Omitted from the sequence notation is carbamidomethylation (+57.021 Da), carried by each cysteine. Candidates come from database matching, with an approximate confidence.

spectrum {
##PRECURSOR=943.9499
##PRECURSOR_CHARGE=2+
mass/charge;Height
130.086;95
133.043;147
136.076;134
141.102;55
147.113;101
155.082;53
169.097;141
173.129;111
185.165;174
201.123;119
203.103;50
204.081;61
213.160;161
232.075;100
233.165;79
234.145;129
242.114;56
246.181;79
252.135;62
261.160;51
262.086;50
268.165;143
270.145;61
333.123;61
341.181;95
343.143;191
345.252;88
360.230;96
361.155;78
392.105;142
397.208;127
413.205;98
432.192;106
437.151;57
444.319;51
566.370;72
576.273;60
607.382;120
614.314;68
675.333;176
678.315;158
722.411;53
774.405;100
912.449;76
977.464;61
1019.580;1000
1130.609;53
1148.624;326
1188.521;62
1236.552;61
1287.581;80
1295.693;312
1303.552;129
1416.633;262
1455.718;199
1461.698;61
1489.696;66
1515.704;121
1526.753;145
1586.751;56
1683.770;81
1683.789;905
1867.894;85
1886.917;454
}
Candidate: VTCACFEPSLDYVVVK
Match probability: 90%
Modifications: only the fixed ones | Formula: C84H131N19O26S2 | Error: -5.4 ppm | Matched intensity: 51% | Cleavages seen: 12 of 15 | From protein: Pyrimidine-specific carbamoyl phosphate synthase-aspartate carbamoyl transferase (SMACR_00930, A0A8S8ZWV7) | Taxon: Sordaria macrospora | Precursor neutral mass: 1885.885 Da
Peak assignments:
130.086 y1-NH3
133.043 imm(C(cam))
136.076 imm(Y)
147.113 y1
173.129 a2
201.123 b2
246.181 y2
333.123 int(TCA)
343.143 b3-H2O
345.252 y3
361.155 b3
392.105 int(CAC)
413.205 int(PSLD)
432.192 b4
437.151 int(CFE)
444.319 y4
607.382 y5
675.333 int(PSLDYV)
722.411 y6
1019.580 y9
1130.609 y10-H2O
1148.624 y10
1295.693 y11
1455.718 y12
1526.753 y13
1886.917 p

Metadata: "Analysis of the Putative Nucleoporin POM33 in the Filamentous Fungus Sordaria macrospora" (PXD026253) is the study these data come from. The specimen is from Sordaria macrospora. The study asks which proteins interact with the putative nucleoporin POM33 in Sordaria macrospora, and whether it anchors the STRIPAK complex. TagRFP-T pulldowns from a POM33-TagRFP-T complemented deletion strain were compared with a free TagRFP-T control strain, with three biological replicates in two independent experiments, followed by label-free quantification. Sample conditions: material: mycelium; medium: biomalt maize medium (BMM), liquid; time: 3 days growth; extract: anti-TagRFP-T pulldown, in-gel tryptic digest. The digestion used trypsin. Spectra were acquired on Q Exactive HF. The software merged each recognised isotope cluster into one peak at charge 1.